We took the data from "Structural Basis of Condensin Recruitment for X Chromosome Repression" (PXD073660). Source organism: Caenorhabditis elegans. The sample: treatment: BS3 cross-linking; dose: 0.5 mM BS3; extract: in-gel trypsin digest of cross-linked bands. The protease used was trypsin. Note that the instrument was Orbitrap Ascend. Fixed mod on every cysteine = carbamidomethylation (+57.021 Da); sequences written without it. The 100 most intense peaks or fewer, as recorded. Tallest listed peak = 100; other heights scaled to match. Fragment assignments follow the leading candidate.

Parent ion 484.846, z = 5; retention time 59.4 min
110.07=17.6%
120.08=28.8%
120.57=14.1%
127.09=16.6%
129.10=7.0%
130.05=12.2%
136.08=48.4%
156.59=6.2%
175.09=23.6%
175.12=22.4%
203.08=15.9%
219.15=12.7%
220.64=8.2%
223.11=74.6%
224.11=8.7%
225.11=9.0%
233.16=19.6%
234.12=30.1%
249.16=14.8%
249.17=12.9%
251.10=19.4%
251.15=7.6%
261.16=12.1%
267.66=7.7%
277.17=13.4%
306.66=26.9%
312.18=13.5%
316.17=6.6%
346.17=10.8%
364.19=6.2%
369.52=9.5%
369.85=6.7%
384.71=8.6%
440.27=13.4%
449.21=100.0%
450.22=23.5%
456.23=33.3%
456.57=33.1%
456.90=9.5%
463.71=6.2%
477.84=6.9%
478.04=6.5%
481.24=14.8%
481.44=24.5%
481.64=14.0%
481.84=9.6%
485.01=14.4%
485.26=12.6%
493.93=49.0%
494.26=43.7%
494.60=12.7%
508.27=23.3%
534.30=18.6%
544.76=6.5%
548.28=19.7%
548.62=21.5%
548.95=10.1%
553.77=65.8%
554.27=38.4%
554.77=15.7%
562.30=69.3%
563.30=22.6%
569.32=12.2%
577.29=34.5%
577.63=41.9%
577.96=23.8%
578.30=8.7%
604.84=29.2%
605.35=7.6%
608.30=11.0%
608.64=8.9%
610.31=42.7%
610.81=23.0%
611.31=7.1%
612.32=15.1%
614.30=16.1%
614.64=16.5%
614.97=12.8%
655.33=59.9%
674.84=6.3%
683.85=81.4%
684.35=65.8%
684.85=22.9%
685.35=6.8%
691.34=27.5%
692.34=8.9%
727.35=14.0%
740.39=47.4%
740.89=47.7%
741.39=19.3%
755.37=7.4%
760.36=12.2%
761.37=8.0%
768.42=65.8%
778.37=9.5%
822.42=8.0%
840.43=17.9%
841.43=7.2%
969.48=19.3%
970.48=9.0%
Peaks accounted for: 110.07: imm(H), 120.08: imm(F), 136.08: imm(Y), 156.59: y2^2, 175.12: y1, 220.64: y3^2, 223.11: int(SY-CO), 224.11: int(SY-CO) isotope, 225.11: b4^2, 233.16: int(IF-CO), 249.17: a2, 251.10: int(SY), 251.15: int(LH), 261.16: int(IF), 277.17: b2, 306.66: y5^2, 312.18: y2, 346.17: b6^2, 364.19: int(SYI), 369.52: y9^3, 369.85: y9^3 isotope, 440.27: y3, 449.21: b4, 450.22: b4 isotope, 456.23: y11^3, 456.57: y11^3 isotope, 456.90: y11^3 2nd isotope, 481.24: prec-H2O^5, 481.44: prec-NH3^5, 481.64: prec-NH3^5 isotope, 481.84: prec-NH3^5 2nd isotope, 493.93: y12^3, 494.26: y12^3 isotope, 494.60: y12^3 2nd isotope, 534.30: a5, 544.76: y9-H2O^2, 548.28: y13^3, 548.62: y13^3 isotope, 548.95: y13^3 2nd isotope, 553.77: y9^2, 554.27: y9^2 isotope, 554.77: y9^2 2nd isotope, 562.30: b5, 563.30: b5 isotope, 577.29: y14^3, 577.63: y14^3 isotope, 577.96: y14^3 2nd isotope, 578.30: y14^3 3rd isotope, 610.31: y10^2, 610.81: y10^2 isotope, 611.31: y10^2 2nd isotope, 612.32: y5, 674.84: y11-H2O^2, 683.85: y11^2, 684.35: y11^2 isotope, 684.85: y11^2 2nd isotope, 685.35: y11^2 3rd isotope, 691.34: b6, 692.34: b6 isotope, 727.35: y6, 740.39: y12^2, 740.89: y12^2 isotope, 741.39: y12^2 2nd isotope, 760.36: b7-H2O, 761.37: b7-H2O isotope, 778.37: b7, 822.42: y7-H2O, 840.43: y7, 841.43: y7 isotope, 969.48: y8, 970.48: y8 isotope
Possible identities:
1. (+26)-IHGDLESYIFLHELDGDKHR - 60%
2. none of these - 40%
Observed mass: 2419.194 Da